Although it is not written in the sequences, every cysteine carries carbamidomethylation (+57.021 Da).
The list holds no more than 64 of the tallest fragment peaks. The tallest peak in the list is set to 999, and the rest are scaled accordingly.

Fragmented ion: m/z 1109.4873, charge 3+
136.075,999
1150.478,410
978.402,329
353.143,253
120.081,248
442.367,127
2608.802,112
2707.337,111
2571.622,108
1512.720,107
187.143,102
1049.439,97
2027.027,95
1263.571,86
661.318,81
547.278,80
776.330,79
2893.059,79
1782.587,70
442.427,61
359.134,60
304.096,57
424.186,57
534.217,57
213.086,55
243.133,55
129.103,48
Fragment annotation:
120.081  Imm-F
129.103  y1-H2O
136.075  Imm-Y
213.086  int PD
304.096  int DGM
359.134  b3
534.217  int PDGTY
547.278  y5
661.318  y6
978.402  y9
1049.439  y10
1150.478  y11
1263.571  y12
Proposed peptides:
* WDGMLDSGSVAPDGTYYFTLTASDDNNNTAK | weak, 60%
* other | weak, 40%

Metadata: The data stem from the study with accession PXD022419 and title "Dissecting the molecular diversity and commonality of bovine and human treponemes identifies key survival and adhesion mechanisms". Sample details: material: cell pellet. Proteolytic enzyme: trypsin. The mass spectrometer was Q Exactive.